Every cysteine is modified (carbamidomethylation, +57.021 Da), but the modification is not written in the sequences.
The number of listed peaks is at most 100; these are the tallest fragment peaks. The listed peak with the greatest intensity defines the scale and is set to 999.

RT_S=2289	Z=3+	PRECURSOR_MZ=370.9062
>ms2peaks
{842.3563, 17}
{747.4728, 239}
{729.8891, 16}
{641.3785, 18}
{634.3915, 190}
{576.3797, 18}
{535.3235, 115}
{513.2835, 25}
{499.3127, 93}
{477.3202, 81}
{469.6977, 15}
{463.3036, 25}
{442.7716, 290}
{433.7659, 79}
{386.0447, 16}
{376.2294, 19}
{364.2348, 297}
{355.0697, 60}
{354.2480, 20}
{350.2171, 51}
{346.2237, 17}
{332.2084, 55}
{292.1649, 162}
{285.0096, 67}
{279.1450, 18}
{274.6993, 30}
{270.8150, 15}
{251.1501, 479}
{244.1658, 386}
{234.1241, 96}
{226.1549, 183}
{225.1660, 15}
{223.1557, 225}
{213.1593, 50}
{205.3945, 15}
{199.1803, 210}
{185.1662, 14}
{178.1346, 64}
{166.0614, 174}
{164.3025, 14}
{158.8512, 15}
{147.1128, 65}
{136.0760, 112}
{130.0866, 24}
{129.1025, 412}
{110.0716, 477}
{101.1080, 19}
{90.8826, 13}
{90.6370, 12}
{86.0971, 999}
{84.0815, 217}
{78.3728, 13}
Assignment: LIHLVYKPK
ID confidence: firm
Theoretical neutral mass: 1109.6961 Da
Error: +0.6 ppm
Intensity explained: 86%
Bonds covered: 7 of 8
Protein's organism: Helicobacter pylori
Observed mass: 1109.697 Da
Residues the ladder does not order: Y6-K7
Ion assignments: {"imm. K-17": 84.0815, "imm. L/I": 86.0971, "imm. K": 101.1080, "imm. H": 110.0716, "y1-18": 129.1025, "y1-17": 130.0866, "imm. Y": 136.0760, "y1": 147.1128, "int. LV-28": 185.1662, "a2": 199.1803, "int. LV": 213.1593, "int. IH-28": 223.1557, "y2-18": 226.1549, "y2": 244.1658, "int. IH": 251.1501, "int. YK": 292.1649, "b3-18": 346.2237, "int. HLV": 350.2171, "y3-18": 354.2480, "b3": 364.2348, "y7^2": 442.7716, "int. IHLV": 463.3036, "b4": 477.3202, "y8^2": 499.3127, "int. HLVY": 513.2835, "y4": 535.3235, "y5": 634.3915, "y6": 747.4728}

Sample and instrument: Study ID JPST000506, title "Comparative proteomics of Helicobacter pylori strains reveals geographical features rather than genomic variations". Sample conditions: organism: Helicobacter pylori. Digested with trypsin.